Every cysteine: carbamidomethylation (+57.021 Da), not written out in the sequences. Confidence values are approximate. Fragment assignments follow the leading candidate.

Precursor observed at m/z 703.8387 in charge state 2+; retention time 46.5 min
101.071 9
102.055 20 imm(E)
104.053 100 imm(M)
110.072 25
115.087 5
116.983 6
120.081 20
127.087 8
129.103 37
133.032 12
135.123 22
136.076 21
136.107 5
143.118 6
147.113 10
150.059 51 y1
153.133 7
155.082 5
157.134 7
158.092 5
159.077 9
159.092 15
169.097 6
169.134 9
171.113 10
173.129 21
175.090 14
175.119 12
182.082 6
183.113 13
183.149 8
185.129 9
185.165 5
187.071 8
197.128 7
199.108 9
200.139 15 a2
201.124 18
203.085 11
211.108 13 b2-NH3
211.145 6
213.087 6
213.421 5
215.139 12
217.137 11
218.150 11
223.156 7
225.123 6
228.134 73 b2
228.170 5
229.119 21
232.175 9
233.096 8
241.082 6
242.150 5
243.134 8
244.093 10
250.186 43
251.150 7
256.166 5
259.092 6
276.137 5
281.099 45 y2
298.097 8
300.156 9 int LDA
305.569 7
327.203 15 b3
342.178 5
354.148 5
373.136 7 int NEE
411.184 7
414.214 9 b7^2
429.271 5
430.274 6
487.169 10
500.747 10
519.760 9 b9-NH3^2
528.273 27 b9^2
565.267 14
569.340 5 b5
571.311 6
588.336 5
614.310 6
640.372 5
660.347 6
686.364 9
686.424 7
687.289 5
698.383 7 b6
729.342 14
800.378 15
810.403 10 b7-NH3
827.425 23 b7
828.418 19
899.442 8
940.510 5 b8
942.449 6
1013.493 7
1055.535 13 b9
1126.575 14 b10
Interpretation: LNVKNEELDAMM (near certain, 99%)
Monoisotopic mass: 1405.6581 Da
Backbone bonds with an ion: 9 of 11
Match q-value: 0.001

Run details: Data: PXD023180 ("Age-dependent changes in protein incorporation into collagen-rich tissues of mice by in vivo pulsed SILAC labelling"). Species: Mus musculus. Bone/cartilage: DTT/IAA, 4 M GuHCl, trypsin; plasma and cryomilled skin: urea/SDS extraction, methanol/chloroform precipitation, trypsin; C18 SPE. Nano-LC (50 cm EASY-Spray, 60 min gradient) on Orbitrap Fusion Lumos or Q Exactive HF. Experimental condition: treatment: pulsed SILAC heavy lysine diet. Cleaved with trypsin. These are HCD spectra.